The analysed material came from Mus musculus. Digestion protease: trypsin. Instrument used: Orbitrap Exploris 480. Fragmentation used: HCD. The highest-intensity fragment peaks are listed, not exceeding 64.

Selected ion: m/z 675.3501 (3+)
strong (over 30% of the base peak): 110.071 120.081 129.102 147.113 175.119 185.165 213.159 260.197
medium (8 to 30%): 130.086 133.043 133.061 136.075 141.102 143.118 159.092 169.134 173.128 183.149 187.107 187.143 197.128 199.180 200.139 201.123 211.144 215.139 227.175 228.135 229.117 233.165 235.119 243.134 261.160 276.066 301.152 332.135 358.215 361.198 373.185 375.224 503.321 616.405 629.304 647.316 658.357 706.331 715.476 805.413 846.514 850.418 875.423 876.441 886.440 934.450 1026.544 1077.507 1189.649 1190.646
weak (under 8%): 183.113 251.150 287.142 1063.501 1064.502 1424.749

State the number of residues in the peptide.
17 residues in total.

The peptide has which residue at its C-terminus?
Lysine, K.

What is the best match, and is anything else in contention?
LVIDC(cam)SFDDLMVLKDIK (near certain, 99%)

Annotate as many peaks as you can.
120.081 = imm. F; 129.102 = y_1-H2O+; 130.086 = y_1-NH3+; 133.043 = imm. C(cam); 147.113 = y_1+; 185.165 = a_2+; 213.159 = b_2+; 260.197 = y_2+; 375.224 = y_3+; 503.321 = y_4+; 616.405 = y_5+; 715.476 = y_6+; 846.514 = y_7+; 1189.649 = y_10+; 1190.646 = y_10+ isotope

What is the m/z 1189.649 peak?
The m/z 1189.649 peak is y_10+, meaning the last 10 residues (DDLMVLKDIK), charge 1+.